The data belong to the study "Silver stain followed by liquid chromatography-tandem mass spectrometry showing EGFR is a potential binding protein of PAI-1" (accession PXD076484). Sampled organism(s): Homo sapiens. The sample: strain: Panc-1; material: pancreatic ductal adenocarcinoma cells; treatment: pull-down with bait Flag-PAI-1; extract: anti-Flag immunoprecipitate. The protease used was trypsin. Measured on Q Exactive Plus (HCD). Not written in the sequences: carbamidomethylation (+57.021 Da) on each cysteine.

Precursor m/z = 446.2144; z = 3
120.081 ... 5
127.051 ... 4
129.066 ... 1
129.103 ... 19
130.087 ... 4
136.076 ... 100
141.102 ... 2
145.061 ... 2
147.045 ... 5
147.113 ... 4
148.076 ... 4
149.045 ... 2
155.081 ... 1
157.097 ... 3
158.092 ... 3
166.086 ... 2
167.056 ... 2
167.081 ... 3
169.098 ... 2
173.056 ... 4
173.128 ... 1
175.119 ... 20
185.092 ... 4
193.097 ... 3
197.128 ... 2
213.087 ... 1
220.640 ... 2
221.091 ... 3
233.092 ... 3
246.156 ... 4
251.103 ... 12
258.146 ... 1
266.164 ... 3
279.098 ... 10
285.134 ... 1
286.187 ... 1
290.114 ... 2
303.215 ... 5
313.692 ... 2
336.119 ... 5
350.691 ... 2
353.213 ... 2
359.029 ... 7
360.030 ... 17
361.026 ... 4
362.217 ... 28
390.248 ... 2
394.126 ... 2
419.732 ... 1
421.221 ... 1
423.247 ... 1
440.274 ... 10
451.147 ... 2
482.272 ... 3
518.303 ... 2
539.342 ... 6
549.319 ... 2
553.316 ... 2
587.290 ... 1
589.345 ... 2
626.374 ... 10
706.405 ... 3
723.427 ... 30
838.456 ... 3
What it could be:
1. YGDYDPSVHKR	99%
Molecular formula: C59H85N17O19
Calculated monoisotopic mass: 1335.6208 Da
Precursor mass error: +0.5 ppm
Intensity explained: 72%
From protein: Merlin (NF2, P35240)
Position in protein: 150-160
Observed mass: 1335.621 Da
Ion assignments: 175.119 (y1); 303.215 (y2); 440.274 (y3); 220.640 (y3^2+); 539.342 (y4); 626.374 (y5); 313.692 (y5^2+); 723.427 (y6); 362.217 (y6^2+); 838.456 (y7); 419.732 (y7^2+); 587.290 (y10^2+); 221.091 (b2); 336.119 (b3); 158.092 (y1-NH3); 286.187 (y2-NH3); 423.247 (y3-NH3); 706.405 (y6-NH3); 353.213 (y6-H2O^2+); 193.097 (a2); 145.061 (internal GD-CO); 157.097 (internal PS-CO); 167.081 (internal PS-H2O); 173.056 (internal GD); 185.092 (internal PS); 213.087 (internal DP); 251.103 (internal DY-CO); 266.164 (internal HK); 279.098 (internal DY); 394.126 (internal DYD); 421.221 (internal PSVH); 451.147 (internal GDYD); 549.319 (internal PSVHK); 136.076 (Imm-Y)